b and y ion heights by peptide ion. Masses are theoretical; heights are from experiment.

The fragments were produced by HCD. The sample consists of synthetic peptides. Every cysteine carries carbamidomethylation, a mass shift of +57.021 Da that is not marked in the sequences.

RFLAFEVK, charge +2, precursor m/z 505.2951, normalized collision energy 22
* 147.113(27) = y1
* 246.181(76) = y2
* 382.708(1) = b6 2+
* 488.298(2) = b4
* 635.366(7) = b5
* 764.409(100) = b6
* 853.482(5) = y7
* 863.477(36) = b7

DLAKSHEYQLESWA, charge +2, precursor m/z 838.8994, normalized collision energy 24
* 229.118(15) = b2
* 276.134(47) = y2
* 300.155(9) = b3
* 363.166(32) = y3
* 428.250(2) = b4
* 492.209(14) = y4
* 515.282(4) = b5
* 536.757(10) = b9 2+
* 593.299(18) = b10 2+
* 605.293(12) = y5
* 652.341(8) = b6
* 657.820(60) = b11 2+
* 689.325(4) = y11 2+
* 701.336(100) = b12 2+
* 724.844(9) = y12 2+
* 733.352(8) = y6
* 781.384(25) = b7
* 794.376(72) = b13 2+
* 896.415(5) = y7
* 944.447(17) = b8
* 1025.457(2) = y8
* 1072.506(24) = b9
* 1162.516(3) = y9
* 1185.590(24) = b10
* 1249.548(4) = y10
* 1314.632(30) = b11
* 1401.664(19) = b12

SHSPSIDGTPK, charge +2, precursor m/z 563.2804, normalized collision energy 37
* 147.113(5) = y1
* 225.098(100) = b2
* 244.166(33) = y2
* 312.130(25) = b3
* 345.213(3) = y3
* 402.235(7) = y4
* 517.262(4) = y5
* 519.764(1) = y10 2+
* 630.346(2) = y6
* 717.378(3) = y7
* 814.430(18) = y8
* 901.463(14) = y9

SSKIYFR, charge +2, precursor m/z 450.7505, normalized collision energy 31
* 175.071(7) = b2
* 175.119(13) = y1
* 303.166(5) = b3
* 322.187(8) = y2
* 363.719(23) = y5 2+
* 407.235(13) = y6 2+
* 416.250(9) = b4
* 485.251(73) = y3
* 598.335(100) = y4
* 726.430(23) = y5
* 813.462(3) = y6

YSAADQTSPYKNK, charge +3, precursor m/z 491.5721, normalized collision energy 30
* 131.081(11) = y2 2+
* 147.113(11) = y1
* 251.103(35) = b2
* 261.156(30) = y2
* 322.140(5) = b3
* 325.187(19) = y5 2+
* 368.703(8) = y6 2+
* 389.251(11) = y3
* 483.256(16) = y8 2+
* 508.204(5) = b5
* 540.770(41) = y9 2+
* 552.314(11) = y4
* 576.288(46) = y10 2+
* 611.807(78) = y11 2+
* 649.367(78) = y5
* 655.323(100) = y12 2+
* 736.399(43) = y6
* 837.446(38) = y7
* 965.505(8) = y8
* 1080.532(16) = y9
* 1151.569(5) = y10